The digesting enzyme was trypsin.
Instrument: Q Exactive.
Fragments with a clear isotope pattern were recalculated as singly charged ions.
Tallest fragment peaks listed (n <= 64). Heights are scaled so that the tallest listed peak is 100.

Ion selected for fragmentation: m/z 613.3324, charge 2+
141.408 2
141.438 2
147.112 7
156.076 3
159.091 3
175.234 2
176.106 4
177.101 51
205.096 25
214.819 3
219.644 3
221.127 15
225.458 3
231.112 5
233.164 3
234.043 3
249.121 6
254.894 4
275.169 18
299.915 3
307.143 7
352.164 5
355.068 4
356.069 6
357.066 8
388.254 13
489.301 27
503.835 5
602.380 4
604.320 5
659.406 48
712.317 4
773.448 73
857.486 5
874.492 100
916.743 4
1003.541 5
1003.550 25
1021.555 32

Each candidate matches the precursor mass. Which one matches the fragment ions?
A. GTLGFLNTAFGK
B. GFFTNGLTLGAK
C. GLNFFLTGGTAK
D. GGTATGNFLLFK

B, i.e. GFFTNGLTLGAK. Counting the matched b and y ions gives 1 for A, 11 for B, 1 for C and 1 for D.

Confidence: very high, 99%
Fragment assignments: {"147.11": "y1", "275.17": "y3", "388.25": "y4", "489.30": "y5", "602.38": "y6", "659.41": "y7", "773.45": "y8", "874.49": "y9", "1021.56": "y10", "205.10": "b2", "352.16": "b3", "1003.55": "y10-18", "177.10": "a2", "604.32": "p-18^2", "221.13": "internal-FT-28", "231.11": "internal-FT-18", "249.12": "internal-FT"}